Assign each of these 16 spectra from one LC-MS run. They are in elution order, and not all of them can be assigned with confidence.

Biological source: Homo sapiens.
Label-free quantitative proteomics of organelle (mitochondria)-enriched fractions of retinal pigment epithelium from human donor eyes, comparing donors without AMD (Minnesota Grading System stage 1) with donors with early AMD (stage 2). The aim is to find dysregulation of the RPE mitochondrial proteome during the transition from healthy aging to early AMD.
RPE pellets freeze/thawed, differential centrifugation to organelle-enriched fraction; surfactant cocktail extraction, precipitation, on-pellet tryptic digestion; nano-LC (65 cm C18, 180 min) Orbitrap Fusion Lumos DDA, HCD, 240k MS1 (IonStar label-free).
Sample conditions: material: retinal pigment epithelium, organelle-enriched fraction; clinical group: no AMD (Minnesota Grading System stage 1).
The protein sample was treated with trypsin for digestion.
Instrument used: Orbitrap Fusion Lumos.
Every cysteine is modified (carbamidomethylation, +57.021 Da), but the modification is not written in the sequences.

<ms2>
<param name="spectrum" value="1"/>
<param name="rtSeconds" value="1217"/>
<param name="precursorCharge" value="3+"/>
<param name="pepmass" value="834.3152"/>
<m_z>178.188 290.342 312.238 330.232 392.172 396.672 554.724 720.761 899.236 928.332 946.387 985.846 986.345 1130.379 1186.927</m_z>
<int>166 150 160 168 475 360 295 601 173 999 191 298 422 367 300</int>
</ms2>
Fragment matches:
392.172 y3 +CGR
396.672 y6(2+) +ERD
554.724 y9(2+) +NSD
720.761 y12(2+) +CGD
928.332 y16(2+)
985.846 y17(2+) +N[+0.9840]
1130.379 y19(2+) +EC
1186.927 y20(2+) +L
946.387 b8
986.345 y17(2+) 13C
Peptide: KLECN[+0.9840]GENDCGDNSDERDCGR - good
Matched intensity: 84%; From protein: Complement component C6 (C6, P13671); Precursor neutral mass: 2499.924 Da

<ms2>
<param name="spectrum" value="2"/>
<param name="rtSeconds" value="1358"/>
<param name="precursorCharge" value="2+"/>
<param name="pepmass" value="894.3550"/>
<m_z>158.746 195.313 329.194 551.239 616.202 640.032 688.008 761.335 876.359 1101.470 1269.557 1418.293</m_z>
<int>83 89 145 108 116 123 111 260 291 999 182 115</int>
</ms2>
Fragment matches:
329.194 y3 +PGR
761.335 y8
876.359 y9 +N[+0.9840]
1101.470 y11 +PQ
551.239 y11(2+)
1269.557 y13 +PA
616.202 b5
Peptide: ECDNPAPQN[+0.9840]GGASCPGR - good
Matched intensity: 80%; From protein: Complement component C8 alpha chain (C8A, P07357); Precursor neutral mass: 1786.695 Da

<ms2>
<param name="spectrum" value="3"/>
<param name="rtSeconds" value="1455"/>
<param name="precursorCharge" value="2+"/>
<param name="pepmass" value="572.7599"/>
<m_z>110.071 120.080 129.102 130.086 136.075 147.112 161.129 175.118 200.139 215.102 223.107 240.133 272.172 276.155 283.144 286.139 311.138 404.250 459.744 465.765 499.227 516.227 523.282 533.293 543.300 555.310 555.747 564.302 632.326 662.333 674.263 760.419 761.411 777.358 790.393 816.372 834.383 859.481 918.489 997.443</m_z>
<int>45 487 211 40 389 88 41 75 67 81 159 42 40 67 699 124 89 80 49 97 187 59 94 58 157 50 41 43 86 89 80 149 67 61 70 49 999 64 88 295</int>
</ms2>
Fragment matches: -
Peptide: unassigned
Precursor neutral mass: 1143.505 Da

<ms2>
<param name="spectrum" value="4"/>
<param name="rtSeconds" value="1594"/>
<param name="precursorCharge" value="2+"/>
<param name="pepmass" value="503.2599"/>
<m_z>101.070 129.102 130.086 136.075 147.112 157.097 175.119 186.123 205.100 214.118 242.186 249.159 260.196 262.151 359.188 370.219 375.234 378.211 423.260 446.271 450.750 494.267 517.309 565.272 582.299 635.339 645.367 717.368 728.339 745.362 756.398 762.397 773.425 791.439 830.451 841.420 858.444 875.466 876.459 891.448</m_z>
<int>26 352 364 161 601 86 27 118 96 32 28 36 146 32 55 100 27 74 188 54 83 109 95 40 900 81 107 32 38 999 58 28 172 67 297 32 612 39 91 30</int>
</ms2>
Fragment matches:
175.119 y1 +R
375.234 y3 +SL
446.271 y4 +A
517.309 y5 +A
645.367 y6 +Q
773.425 y7 +Q
756.398 y7-NH3
378.211 y7-H2O(2+)
205.100 a2
101.070 imm. Q
Peptide: TMQQAASLR - good
Matched intensity: 11%; From protein: Retinaldehyde-binding protein 1 (RLBP1, P12271); Precursor neutral mass: 1004.505 Da

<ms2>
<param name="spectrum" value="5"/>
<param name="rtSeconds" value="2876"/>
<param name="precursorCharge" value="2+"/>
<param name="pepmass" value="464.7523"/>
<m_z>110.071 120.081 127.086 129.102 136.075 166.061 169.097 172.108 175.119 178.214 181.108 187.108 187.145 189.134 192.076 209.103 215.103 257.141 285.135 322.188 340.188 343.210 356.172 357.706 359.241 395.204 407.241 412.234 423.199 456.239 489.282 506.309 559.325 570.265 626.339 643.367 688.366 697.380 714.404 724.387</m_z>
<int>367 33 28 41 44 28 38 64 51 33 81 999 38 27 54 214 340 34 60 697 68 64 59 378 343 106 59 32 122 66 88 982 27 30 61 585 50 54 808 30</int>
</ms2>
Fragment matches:
189.134 y1 +R[+14.0157]
359.241 y3 +GI
506.309 y4 +F
643.367 y5 +H
322.188 y5(2+)
714.404 y6 +A
357.706 y6(2+)
407.241 y7(2+) +V
215.103 b2 +DV
423.199 b4 +AH
570.265 b5 +F
172.108 y1-NH3
489.282 y4-NH3
626.339 y5-NH3
697.380 y6-NH3
187.108 a2
395.204 a4
456.239 precursor-NH3(2+)
181.108 int. AH-CO
209.103 int. AH
257.141 int. HF-CO
285.135 int. HF
356.172 int. AHF
110.071 imm. H
120.081 imm. F
Peptide: DVAHFGIR[+14.0157] - good
Matched intensity: 91%; From protein: Retinol dehydrogenase 5 (RDH5, Q92781); Precursor neutral mass: 927.490 Da

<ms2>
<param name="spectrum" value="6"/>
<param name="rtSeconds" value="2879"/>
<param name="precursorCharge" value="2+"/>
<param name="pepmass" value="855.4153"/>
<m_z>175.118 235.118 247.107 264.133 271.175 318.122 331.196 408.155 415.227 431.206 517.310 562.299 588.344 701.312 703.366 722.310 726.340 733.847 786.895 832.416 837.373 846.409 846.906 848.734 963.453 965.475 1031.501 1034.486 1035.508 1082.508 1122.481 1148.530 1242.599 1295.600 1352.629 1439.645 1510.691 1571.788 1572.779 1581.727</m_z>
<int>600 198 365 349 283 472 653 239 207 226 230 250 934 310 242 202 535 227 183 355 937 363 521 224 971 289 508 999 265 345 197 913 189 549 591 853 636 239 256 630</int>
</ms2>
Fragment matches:
175.118 y1 +R
517.310 y4 +QTL
588.344 y5 +A
703.366 y6 +D
832.416 y7 +E
963.453 y8 +M
1034.486 y9 +A
1148.530 y10 +N
1295.600 y11 +F
1352.629 y12 +G
1439.645 y13 +S
1510.691 y14 +A
1581.727 y15 +A
271.175 b3 +KAA
415.227 b5 +SG
562.299 b6 +F
1122.481 b11
846.409 precursor-H2O(2+)
846.906 precursor-NH3(2+)
Peptide: KAASGFNAMEDAQTLR - firm
Matched intensity: 59%; From protein: Annexin A4 (ANXA4, P09525); Precursor neutral mass: 1708.816 Da

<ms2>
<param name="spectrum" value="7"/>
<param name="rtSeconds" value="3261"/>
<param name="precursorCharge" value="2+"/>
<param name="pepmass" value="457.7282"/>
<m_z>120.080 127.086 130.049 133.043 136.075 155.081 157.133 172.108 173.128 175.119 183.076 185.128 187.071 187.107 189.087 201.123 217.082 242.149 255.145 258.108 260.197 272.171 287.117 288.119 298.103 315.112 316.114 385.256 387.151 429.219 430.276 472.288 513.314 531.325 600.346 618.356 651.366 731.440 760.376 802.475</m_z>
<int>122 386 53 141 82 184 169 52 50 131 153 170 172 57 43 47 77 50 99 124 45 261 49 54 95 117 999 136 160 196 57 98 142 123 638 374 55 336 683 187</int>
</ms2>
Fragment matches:
175.119 y1 +R
272.171 y2 +P
385.256 y3 +L
513.314 y4 +Q
600.346 y5 +S
760.376 y6 +C
429.219 y7(2+) +P
155.081 b2 +GP
315.112 b3 +C
255.145 y2-NH3
127.086 a2
287.117 a3
242.149 int. QL
133.043 imm. C(cam)
Peptide: GPCSQLPR - firm
Matched intensity: 45%; From protein: Retinaldehyde-binding protein 1 (RLBP1, P12271); Precursor neutral mass: 913.442 Da

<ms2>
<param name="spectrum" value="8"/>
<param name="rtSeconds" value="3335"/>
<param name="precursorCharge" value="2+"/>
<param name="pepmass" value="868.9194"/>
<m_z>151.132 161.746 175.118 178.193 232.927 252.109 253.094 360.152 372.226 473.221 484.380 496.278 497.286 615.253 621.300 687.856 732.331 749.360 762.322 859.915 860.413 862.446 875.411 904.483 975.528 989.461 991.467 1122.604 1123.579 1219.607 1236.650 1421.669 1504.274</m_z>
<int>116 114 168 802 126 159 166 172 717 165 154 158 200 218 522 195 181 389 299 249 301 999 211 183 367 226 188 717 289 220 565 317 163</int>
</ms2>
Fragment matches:
175.118 y1 +R
621.300 y6
749.360 y7 +Q
862.446 y8 +L
975.528 y9 +I
1122.604 y10 +F
1236.650 y11 +N
615.253 b5
762.322 b6 +F
875.411 b7 +I
732.331 y7-NH3
1219.607 y11-NH3
859.915 precursor-H2O(2+)
860.413 precursor-NH3(2+)
252.109 int. HN
253.094 int. N[+0.9840]H
360.152 int. QGSS
Peptide: TFN[+0.9840]HNFILQGSSTNR - fair
Precursor neutral mass: 1735.824 Da

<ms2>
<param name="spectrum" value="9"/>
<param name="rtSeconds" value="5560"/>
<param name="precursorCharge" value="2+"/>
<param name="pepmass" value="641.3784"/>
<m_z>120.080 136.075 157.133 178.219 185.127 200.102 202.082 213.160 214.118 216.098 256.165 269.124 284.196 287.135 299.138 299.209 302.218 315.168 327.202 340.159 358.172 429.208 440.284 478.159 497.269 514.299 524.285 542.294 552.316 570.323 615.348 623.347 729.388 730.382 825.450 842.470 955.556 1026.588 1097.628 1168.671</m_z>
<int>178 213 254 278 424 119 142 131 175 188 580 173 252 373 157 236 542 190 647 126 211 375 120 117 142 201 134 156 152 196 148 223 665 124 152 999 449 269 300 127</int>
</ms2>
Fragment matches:
302.218 y2 +LR[+14.0157]
514.299 y4 +PD
615.348 y5 +T
729.388 y6 +N
842.470 y7 +L
955.556 y8 +I
1026.588 y9 +A
1097.628 y10 +A
1168.671 y11 +A
185.127 b2 +IA
256.165 b3 +A
327.202 b4 +A
440.284 b5 +I
497.269 y4-NH3
825.450 y7-NH3
157.133 a2
299.209 a4
214.118 int. AAA
216.098 int. NT
Peptide: IAAAILNTPDLR[+14.0157] - good
Matched intensity: 62%; From protein: Aspartate aminotransferase, mitochondrial (GOT2, P00505); Precursor neutral mass: 1280.742 Da

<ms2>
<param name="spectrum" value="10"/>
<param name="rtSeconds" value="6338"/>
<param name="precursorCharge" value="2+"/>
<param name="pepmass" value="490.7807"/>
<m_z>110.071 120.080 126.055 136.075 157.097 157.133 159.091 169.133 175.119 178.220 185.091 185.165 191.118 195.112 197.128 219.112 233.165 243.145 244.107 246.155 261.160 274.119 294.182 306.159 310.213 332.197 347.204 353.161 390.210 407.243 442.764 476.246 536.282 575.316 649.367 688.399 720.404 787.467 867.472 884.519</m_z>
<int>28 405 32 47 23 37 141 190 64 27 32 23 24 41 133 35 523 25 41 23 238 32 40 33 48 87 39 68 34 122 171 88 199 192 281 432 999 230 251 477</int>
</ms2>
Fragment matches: -
Peptide: unknown
Precursor neutral mass: 979.547 Da

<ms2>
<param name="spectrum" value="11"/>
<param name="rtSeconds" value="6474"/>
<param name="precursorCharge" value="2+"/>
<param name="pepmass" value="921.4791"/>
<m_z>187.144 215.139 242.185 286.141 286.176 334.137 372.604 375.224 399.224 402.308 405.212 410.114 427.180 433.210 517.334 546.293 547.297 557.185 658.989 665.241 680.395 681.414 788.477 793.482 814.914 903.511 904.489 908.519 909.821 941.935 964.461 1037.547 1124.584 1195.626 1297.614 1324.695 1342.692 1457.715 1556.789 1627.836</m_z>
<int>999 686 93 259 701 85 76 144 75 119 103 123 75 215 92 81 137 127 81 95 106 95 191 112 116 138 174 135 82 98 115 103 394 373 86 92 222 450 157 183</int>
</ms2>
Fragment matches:
402.308 y3 +K[+14.0157]IK
517.334 y4 +D
680.395 y5 +Y
793.482 y6 +I
908.519 y7 +D
1037.547 y8 +E
1124.584 y9 +S
1195.626 y10 +A
1342.692 y11 +F
1457.715 y12 +D
1556.789 y13 +V
1627.836 y14 +A
215.139 b2 +TI
286.176 b3 +A
242.185 y2-H2O
1324.695 y11-H2O
187.144 a2
286.141 int. AVD
334.137 int. DFA
399.224 int. IAVD
433.210 int. AVDF
Peptide: TIAVDFASEDIYDK[+14.0157]IK - fair; or TIAVDFASEDIYD[+14.0157]KIK - speculative
Too few site-determining ions to place the modification firmly.
From protein: Very-long-chain 3-oxoacyl-CoA reductase (HSD17B12, Q53GQ0); Precursor neutral mass: 1840.944 Da

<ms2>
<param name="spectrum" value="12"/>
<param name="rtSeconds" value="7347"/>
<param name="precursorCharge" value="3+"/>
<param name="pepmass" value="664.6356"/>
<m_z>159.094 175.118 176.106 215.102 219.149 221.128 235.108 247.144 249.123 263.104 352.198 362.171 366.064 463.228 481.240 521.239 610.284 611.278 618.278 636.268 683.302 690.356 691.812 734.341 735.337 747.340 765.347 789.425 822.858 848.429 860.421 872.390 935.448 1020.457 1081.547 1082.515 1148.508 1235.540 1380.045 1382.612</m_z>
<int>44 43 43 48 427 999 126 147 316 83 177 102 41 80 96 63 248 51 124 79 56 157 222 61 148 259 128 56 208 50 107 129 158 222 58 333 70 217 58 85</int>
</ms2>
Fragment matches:
175.118 y1 +R
481.240 y3 +E[+14.0157]Y
747.340 y5 +HE
860.421 y6 +L
1020.457 y7 +C
1148.508 y8 +Q
1235.540 y9 +S
618.278 y9(2+)
765.347 y11(2+) +FF
822.858 y12(2+) +D
872.390 y13(2+) +V
249.123 b2 +TF
610.284 b5 +VDF
1382.612 b11
691.812 b11(2+)
463.228 y3-H2O
683.302 b11-NH3(2+)
221.128 a2
215.102 int. VD
219.149 int. FV-CO
235.108 int. FS
247.144 int. FV
263.104 int. DF
362.171 int. FVD
Peptide: TFVDFFSQCLHEE[+14.0157]YR - tentative; or TFVDFFSQCLHEEYR[+14.0157] - speculative
Too few site-determining ions to place the modification firmly.
Precursor neutral mass: 1990.885 Da

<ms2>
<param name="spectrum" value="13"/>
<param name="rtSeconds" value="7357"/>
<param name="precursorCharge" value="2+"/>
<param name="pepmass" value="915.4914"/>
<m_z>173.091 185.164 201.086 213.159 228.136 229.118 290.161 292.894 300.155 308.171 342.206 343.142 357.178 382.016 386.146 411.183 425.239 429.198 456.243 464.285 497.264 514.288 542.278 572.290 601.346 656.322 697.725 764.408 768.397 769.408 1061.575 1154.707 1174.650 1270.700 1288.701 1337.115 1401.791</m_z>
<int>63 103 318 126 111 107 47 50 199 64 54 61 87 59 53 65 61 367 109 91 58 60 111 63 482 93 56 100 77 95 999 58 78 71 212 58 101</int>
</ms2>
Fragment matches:
464.285 y4
601.346 y5 +H
1061.575 y9
1174.650 y10 +I
1288.701 y11 +N
1401.791 y12 +I
201.086 b2 +AE
300.155 b3 +V
429.198 b4 +E
542.278 b5 +I
656.322 b6 +N
769.408 b7 +I
1270.700 y11-H2O
411.183 b4-H2O
173.091 a2
514.288 a5
228.136 int. IN
229.118 int. EV
308.171 int. HGL
357.178 int. EIN
456.243 int. VEIN
Peptide: AEVEINIP[+15.9949]VTFHGLFK - tentative; or AEVEINIPVTFH[+15.9949]GLFK - speculative
Too few site-determining ions to place the modification firmly.
Precursor neutral mass: 1828.968 Da

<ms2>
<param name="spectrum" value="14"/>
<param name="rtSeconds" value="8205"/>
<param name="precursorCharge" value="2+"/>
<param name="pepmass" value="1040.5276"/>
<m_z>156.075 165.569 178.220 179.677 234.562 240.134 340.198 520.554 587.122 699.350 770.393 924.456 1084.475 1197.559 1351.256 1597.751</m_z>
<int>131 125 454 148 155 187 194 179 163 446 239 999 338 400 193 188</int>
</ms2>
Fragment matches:
156.075 y1 +H
340.198 y3 +LA
699.350 y6 +PDF
770.393 y7 +A
924.456 y9 +PG
1084.475 y10 +C
1197.559 y11 +I
240.134 b3-H2O
Peptide: GTVLLADNVICPGAPDFLAH - good
Matched intensity: 65%; From protein: Catechol O-methyltransferase (COMT, P21964); Precursor neutral mass: 2079.041 Da

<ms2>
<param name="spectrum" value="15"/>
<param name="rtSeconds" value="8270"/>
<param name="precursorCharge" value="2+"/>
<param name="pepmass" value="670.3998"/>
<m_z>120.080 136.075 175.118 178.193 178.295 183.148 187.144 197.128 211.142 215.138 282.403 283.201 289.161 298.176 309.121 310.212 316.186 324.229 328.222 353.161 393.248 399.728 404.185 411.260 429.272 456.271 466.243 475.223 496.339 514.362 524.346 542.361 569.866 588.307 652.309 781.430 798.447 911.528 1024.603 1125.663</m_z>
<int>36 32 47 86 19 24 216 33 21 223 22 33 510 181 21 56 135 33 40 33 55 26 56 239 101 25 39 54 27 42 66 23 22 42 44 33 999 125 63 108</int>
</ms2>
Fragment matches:
175.118 y1 +R
289.161 y2 +N
404.185 y3 +N[+0.9840]
475.223 y4 +A
588.307 y5 +L
798.447 y7 +PL
399.728 y7(2+)
911.528 y8 +L
456.271 y8(2+)
1024.603 y9 +L
1125.663 y10 +T
215.138 b2 +TL
316.186 b3 +T
429.272 b4 +L
542.361 b5 +L
781.430 y7-NH3
197.128 b2-H2O
298.176 b3-H2O
411.260 b4-H2O
524.346 b5-H2O
187.144 a2
514.362 a5
183.148 int. LP-CO
211.142 int. LP
310.212 int. LTL-H2O
324.229 int. LLP
328.222 int. LTL
Peptide: TLTLLPLLAN[+0.9840]NR - good
Matched intensity: 88%; From protein: S-arrestin (SAG, P10523); Precursor neutral mass: 1338.785 Da

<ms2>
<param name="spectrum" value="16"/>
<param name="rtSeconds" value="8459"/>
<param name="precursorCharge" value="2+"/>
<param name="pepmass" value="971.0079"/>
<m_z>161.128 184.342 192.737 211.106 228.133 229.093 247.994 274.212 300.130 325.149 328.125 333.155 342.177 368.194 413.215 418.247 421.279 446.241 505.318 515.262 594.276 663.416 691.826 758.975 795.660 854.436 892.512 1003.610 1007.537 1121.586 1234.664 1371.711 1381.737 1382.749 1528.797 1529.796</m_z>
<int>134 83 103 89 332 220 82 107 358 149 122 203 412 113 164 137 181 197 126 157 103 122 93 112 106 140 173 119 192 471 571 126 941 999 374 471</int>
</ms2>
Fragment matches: -
Peptide: unknown
Precursor neutral mass: 1940.001 Da